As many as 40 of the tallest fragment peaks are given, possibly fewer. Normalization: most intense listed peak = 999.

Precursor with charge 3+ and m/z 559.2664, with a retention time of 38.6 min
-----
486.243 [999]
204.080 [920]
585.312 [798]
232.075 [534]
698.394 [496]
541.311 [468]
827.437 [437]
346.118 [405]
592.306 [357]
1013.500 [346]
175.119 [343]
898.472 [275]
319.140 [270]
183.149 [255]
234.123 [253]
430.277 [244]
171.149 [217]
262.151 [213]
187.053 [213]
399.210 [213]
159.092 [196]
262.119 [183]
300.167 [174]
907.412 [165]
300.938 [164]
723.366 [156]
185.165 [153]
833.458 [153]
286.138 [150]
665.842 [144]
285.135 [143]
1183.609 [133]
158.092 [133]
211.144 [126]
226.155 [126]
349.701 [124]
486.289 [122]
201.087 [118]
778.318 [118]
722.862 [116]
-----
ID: C(cam)ANFGLDAELVSHSR
ID confidence: confident
Other contenders: none
Mods: carbamidomethylation on C1
Formula: C70H110N22O24S
Explained intensity: 74%
Backbone bonds with an ion: 12 of 14
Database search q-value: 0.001
Cleavage: one end was not made by the enzyme
Order not fixed by the main ion series: C1-A2, G5-L6
Fragment assignments: y1-NH3 = 158.092 | y1 = 175.119 | int(AE) = 201.087 | a2 = 204.080 | b2 = 232.075 | int(NF-CO) = 234.123 | int(NF) = 262.119 | y2 = 262.151 | int(GLD) = 286.138 | int(NFG) = 319.140 | b3 = 346.118 | y6 2+ = 349.701 | y3 = 399.210 | y4 = 486.243 | y5 = 585.312 | y11 2+ = 592.306 | y12 2+ = 665.842 | y6 = 698.394 | y13 2+ = 722.862 | y13 2+ isotope = 723.366 | b7 = 778.318 | y7 = 827.437 | y8 = 898.472 | y9 = 1013.500 | y11 = 1183.609

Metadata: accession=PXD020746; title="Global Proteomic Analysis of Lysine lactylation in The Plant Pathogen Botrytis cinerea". The sample: organism: Botrytis cinerea; strain: B05.10; material: mycelium; genotype: wild type; medium: YEPD; extract: anti-lactyllysine enriched tryptic peptides. Digestion enzyme: trypsin. How were the spectra acquired? On Q Exactive HF, using HCD.